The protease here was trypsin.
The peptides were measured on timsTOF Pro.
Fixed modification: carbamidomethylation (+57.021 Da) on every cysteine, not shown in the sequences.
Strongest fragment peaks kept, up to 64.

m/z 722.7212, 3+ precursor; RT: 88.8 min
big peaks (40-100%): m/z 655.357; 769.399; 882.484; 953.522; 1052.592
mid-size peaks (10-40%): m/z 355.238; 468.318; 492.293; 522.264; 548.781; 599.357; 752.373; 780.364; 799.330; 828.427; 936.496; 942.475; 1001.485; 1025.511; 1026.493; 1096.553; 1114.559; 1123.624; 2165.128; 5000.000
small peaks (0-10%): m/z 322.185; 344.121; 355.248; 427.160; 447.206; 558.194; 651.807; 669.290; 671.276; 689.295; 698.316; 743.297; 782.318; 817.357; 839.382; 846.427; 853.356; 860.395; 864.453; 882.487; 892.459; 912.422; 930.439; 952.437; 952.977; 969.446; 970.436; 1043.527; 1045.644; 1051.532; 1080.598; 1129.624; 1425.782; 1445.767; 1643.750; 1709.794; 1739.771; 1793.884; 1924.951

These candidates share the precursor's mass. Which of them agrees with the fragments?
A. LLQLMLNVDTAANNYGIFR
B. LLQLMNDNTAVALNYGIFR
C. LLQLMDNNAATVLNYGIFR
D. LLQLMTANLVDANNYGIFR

B
Tally of matched b and y ions: 8 for A, 15 for B, 10 for C and 7 for D.

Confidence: near certain
Explained peaks:
769.399,y6
953.522,y8
882.484,y7
1052.592,y9
655.357,y5
492.293,y4
1114.559,b10
1025.511,b9-H2O
1096.553,b10-H2O
1123.624,y10
599.357,b5
355.238,b3
468.318,b4
936.496,y8-NH3
1026.493,b9-NH3
828.427,b7
752.373,y6-NH3
942.475,b8
1793.884,y16-H2O
322.185,y2
1043.527,b9
344.121,internal-NDN